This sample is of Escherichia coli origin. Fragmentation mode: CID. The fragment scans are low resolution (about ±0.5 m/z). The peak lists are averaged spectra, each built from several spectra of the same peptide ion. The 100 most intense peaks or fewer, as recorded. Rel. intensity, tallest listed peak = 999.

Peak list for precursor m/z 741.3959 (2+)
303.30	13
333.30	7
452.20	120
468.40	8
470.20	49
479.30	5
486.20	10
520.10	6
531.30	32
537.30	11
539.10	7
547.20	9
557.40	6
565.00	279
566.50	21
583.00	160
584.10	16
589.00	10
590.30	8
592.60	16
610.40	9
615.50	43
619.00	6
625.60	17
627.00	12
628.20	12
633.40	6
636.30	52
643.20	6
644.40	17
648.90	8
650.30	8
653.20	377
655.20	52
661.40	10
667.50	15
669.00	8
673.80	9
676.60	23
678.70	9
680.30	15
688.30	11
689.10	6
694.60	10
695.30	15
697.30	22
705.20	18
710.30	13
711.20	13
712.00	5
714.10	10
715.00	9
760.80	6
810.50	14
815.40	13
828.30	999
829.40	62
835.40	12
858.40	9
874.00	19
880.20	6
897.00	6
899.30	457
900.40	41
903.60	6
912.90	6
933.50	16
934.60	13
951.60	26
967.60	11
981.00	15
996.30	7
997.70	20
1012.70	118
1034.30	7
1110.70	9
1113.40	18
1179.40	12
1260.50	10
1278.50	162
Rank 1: E[Glu->pyro-Glu]GEATLAPSLDLVGK (near certain, 99%)
Bonds covered: 5 of 14
Source protein: Alkyl hydroperoxide reductase C (ahpC, P0AE08)
Species: Escherichia coli
Fragment annotation: y8 (828.30), y9 (899.30), b6-H2O (565.00), b13 (1278.50), b6 (583.00), b5-H2O (452.20), y10 (1012.70), y8 isotope (829.40), b7-H2O (636.30), b5 (470.20), y9 isotope (900.40), y5 (531.30), b10 (951.60), b6 isotope (584.10)